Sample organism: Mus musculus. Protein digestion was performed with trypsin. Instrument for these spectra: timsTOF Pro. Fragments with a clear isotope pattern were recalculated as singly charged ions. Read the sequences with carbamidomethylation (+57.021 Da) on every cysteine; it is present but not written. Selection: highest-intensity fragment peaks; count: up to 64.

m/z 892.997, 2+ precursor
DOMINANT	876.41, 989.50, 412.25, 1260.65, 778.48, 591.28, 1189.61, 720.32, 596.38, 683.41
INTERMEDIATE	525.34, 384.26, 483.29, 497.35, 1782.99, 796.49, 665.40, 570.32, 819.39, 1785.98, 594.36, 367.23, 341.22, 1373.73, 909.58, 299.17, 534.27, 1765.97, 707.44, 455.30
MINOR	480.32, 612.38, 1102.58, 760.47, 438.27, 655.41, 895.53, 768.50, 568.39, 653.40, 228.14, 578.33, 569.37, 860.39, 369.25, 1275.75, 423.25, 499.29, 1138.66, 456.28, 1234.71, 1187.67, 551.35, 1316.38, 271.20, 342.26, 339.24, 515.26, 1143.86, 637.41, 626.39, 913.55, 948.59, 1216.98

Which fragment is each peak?
228.14,b3
341.22,b4
369.25,int. LAIA
384.26,a5
412.25,b5
497.35,a6
525.34,b6
534.27,y5
591.28,y6
596.38,b7
655.41,a8
665.40,b8-H2O
683.41,b8
720.32,y7
768.50,a9
778.48,b9-H2O
796.49,b9
819.39,y8
876.41,y9
909.58,b10
948.59,b11-H2O
989.50,y10
1102.58,y11
1189.61,y12
1260.65,y13
1373.73,y14

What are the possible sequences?
GGILAIASLIGVEGGNSTR
Reliability: 99%